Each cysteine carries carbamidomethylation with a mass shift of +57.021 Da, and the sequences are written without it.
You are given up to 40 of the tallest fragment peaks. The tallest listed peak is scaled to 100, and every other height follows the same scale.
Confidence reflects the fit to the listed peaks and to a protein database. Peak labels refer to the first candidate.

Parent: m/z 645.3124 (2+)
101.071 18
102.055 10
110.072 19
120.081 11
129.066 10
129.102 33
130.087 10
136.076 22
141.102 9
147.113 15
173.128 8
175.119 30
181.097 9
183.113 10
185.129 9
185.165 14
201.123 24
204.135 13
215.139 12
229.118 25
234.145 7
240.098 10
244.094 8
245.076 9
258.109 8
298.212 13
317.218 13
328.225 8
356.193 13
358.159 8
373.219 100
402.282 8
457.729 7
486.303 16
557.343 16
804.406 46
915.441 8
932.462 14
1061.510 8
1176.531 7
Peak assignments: 175.119 [y1 +R] | 373.219 [y3 +PT] | 486.303 [y4 +I] | 557.343 [y5 +A] | 804.406 [y7 +CS] | 932.462 [y8 +Q] | 1061.510 [y9 +E] | 1176.531 [y10 +D] | 229.118 [b2 +LD] | 358.159 [b3 +E] | 356.193 [y3-NH3] | 915.441 [y8-NH3] | 457.729 [y8-H2O++] | 201.123 [a2] | 185.129 [int. AI] | 240.098 [int. EQ-H2O] | 245.076 [int. DE] | 258.109 [int. EQ] | 101.071 [immonium Q] | 102.055 [immonium E]
Assignment: LDEQCSAIPTR
Probability: 99%
Modifications: only the fixed ones
Chemical formula: C52H88N16O20S
Monoisotopic mass: 1288.6082 Da
Matched intensity: 61%
Bonds covered: 8 of 10
Protein match: Anaphase-promoting complex subunit 4 (ANAPC4, Q9UJX5)
Neutral mass: 1288.610 Da
Order not fixed by the main ion series: C5-S6, P9-T10

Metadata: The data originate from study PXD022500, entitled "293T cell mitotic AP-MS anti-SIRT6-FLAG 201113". The sample derives from Homo sapiens. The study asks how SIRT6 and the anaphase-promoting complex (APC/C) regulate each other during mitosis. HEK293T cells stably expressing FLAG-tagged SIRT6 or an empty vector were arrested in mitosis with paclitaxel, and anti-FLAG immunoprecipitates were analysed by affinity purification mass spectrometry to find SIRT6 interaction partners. Sample details: strain: HEK293T; material: cells; treatment: paclitaxel (mitotic arrest); time: mitosis; medium: DMEM with 10% fetal bovine serum; extract: anti-FLAG immunoprecipitation, in-gel digest. Enzyme used for proteolysis: trypsin. The peptide ions were fragmented by HCD; the mass spectrometer was Q Exactive HF.